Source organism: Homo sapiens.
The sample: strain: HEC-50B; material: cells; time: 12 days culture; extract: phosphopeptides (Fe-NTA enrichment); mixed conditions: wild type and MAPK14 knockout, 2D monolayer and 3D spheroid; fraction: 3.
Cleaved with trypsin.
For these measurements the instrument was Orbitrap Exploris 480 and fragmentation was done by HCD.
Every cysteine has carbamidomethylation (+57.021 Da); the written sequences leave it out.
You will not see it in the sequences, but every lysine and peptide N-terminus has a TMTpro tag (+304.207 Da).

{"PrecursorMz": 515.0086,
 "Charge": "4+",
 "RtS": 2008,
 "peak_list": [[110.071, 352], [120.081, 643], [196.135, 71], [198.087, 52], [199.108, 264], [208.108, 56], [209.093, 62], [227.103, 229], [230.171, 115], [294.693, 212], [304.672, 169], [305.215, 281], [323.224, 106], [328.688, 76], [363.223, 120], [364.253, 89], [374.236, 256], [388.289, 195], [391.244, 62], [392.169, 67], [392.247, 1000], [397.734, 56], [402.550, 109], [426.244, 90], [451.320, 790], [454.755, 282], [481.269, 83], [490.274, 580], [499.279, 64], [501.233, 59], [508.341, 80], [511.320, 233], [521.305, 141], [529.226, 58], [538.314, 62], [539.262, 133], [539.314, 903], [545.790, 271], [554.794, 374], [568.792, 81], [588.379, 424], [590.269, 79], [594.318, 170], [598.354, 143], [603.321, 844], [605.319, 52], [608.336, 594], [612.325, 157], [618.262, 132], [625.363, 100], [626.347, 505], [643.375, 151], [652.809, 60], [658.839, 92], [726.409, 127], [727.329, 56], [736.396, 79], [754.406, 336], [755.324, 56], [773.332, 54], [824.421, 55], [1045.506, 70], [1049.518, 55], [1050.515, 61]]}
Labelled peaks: y1+ +K 451.320; y2+ +H 588.379; y2++ 294.693; y3++ +H 363.223; y7++ 539.262; b1+ +S 392.247; b2+ +F 539.314; b3+ +S 626.347; b4+ +Q 754.406; y4-H3PO4++ 397.734; y5-H3PO4++ 426.244; y6-H3PO4++ 454.755; y7-H3PO4++ 490.274; y8-H3PO4++ 554.794; y9-H3PO4++ 603.321; b2-H2O+ 521.305; b3-H2O+ 608.336; b4-H2O+ 736.396; a1+ 364.253; a2+ 511.320; a3+ 598.354; a4+ 726.409; int(PE-CO) 199.108; int(PE-H2O) 209.093; int(PE) 227.103; imm H 110.071; imm F 120.081; cleaved tag 305.215
Top hit: SFSQPEAGGS[Phospho]HHK
Assignment confidence: near certain
Runners-up: n/a
Modifications: phosphorylation on S10
Elemental formula: C74[13C]14H136N21[15N]4O29P
Calculated mass: 2056.0024 Da
Precursor error: +1.4 ppm
Matched intensity: 74%
Cleavages seen: 8 of 12
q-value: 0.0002
Source protein: Heterogeneous nuclear ribonucleoprotein L-like (HNRNPLL, Q8WVV9)
Precursor neutral mass: 2056.005 Da
Order not shown by the fragments: P5-E6, A7-S10